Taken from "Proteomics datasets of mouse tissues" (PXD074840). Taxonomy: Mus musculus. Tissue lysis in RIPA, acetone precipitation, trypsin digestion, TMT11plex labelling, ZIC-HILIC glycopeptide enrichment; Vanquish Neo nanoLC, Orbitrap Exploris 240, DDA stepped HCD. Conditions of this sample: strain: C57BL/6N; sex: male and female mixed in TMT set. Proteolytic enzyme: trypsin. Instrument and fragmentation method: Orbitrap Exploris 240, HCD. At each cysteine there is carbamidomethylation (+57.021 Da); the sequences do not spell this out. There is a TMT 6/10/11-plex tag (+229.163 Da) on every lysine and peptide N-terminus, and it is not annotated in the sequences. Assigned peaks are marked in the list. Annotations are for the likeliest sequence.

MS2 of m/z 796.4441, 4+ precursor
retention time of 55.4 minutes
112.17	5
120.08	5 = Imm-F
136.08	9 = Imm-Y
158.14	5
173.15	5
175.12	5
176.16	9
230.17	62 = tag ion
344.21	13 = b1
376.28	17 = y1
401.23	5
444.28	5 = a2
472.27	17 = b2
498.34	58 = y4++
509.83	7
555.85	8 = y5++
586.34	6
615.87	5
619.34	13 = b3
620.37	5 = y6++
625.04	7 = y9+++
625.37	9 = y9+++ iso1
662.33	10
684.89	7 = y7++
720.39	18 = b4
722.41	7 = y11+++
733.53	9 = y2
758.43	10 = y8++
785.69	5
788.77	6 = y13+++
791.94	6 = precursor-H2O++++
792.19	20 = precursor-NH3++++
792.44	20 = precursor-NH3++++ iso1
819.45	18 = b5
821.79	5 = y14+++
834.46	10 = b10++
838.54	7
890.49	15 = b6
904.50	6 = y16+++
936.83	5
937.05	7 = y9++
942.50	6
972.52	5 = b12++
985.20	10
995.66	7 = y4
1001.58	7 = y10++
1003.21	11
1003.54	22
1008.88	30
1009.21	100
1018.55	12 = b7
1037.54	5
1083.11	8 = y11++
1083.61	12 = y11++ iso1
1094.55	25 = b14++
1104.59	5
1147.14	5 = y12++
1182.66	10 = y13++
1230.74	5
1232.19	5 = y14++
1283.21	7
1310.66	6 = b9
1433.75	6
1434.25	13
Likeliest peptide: NQFTVAQYEKFEEDYVKK 99%
Elemental formula: C136[13C]16H232N28[15N]4O41
Precursor mass error: +0.1 ppm
Explained intensity: 62%
Bond coverage: 16 of 17